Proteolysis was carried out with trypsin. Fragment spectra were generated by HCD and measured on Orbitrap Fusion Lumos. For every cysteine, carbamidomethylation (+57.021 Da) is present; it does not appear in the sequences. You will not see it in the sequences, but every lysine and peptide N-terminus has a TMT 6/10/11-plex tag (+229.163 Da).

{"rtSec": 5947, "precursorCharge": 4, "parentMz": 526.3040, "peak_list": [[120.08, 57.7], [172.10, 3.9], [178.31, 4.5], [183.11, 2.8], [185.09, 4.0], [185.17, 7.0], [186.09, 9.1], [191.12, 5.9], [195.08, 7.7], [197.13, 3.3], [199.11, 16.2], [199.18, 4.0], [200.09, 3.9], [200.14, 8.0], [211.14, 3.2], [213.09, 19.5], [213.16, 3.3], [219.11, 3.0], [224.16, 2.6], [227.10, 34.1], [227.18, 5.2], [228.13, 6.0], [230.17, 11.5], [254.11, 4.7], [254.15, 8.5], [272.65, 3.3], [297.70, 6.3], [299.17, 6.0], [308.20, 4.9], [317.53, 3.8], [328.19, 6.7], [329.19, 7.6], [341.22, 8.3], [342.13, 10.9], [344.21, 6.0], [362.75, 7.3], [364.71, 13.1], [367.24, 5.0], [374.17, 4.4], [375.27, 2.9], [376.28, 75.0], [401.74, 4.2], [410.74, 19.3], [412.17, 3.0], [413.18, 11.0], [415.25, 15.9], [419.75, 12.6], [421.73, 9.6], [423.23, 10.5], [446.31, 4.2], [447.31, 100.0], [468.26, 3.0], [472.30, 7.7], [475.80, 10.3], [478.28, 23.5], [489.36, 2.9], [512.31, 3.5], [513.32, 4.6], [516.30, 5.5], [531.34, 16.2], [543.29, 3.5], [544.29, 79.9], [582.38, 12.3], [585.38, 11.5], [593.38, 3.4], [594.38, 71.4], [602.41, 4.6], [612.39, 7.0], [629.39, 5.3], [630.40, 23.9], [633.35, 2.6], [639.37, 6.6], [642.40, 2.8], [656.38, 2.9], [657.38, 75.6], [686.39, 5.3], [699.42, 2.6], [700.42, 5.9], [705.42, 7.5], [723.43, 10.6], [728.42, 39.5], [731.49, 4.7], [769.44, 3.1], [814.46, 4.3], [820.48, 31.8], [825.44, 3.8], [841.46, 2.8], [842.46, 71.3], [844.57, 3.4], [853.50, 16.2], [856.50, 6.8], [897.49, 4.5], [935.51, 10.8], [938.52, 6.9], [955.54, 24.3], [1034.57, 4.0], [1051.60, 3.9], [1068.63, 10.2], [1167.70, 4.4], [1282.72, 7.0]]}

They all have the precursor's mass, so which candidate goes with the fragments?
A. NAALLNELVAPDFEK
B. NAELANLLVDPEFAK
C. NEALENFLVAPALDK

The peptide is NAELANLLVDPEFAK (B). The b and y ion matches total 9 for A, 21 for B and 5 for C.

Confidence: firm
Marked peaks: 120.08 is imm. F; 185.09 is internal DP-28; 185.17 is internal LV-28; 186.09 is internal AN; 191.12 is internal FA-28; 199.11 is internal PE-28; 199.18 is internal LL-28; 200.14 is internal NL-28; 213.09 is internal DP; 213.16 is internal LV; 219.11 is internal FA; 224.16 is y2^2+; 227.10 is internal PE; 227.18 is internal LL; 228.13 is internal NL; 230.17 is whole tag; 297.70 is y3^2+; 299.17 is internal LAN; 328.19 is internal LVD; 341.22 is internal NLL; 342.13 is internal DPE; 344.21 is b1; 374.17 is internal PEF; 376.28 is y1; 401.74 is y5-18^2+; 410.74 is y5^2+; 415.25 is b2; 447.31 is y2; 468.26 is y6^2+; 516.30 is a3; 544.29 is b3; 594.38 is y3; 629.39 is a4; 639.37 is b4-18; 657.38 is b4; 700.42 is a5; 705.42 is y4-18; 723.43 is y4; 728.42 is b5; 814.46 is a6; 820.48 is y5; 825.44 is b6-17; 842.46 is b6; 935.51 is y6; 938.52 is b7-17; 955.54 is b7; 1034.57 is y7; 1051.60 is b8-17; 1068.63 is b8; 1167.70 is b9; 1282.72 is b10